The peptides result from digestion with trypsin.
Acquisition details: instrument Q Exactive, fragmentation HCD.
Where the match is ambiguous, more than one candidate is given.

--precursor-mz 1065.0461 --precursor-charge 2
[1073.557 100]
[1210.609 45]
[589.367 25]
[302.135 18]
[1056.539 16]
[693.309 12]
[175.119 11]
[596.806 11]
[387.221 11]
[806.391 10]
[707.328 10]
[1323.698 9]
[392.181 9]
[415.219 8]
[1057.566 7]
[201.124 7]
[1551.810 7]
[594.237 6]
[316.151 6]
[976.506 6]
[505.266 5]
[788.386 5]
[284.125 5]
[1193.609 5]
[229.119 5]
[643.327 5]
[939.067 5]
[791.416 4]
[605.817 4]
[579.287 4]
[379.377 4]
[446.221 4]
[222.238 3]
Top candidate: VSDLYDLIHPNASDTLTVR (confident)
Modified residues: none
Explained intensity: 86%
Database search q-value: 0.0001
Precursor neutral mass: 2128.078 Da
Residues whose order the peaks leave open: V1-D3, N11-D14, T15-V18
Annotation: 175.119: y_1, 201.124: int TV, 229.119: int DL, 284.125: b_3-H2O, 302.135: b_3, 316.151: int SDL, 387.221: a_4, 392.181: int DLY, 415.219: b_4, 505.266: int LYDL, 589.367: y_5, 596.806: y_11-H2O^2, 605.817: y_11^2, 693.309: b_6, 788.386: b_7-H2O, 806.391: b_7, 976.506: y_9, 1056.539: b_9, 1073.557: y_10, 1210.609: y_11, 1323.698: y_12, 1551.810: y_14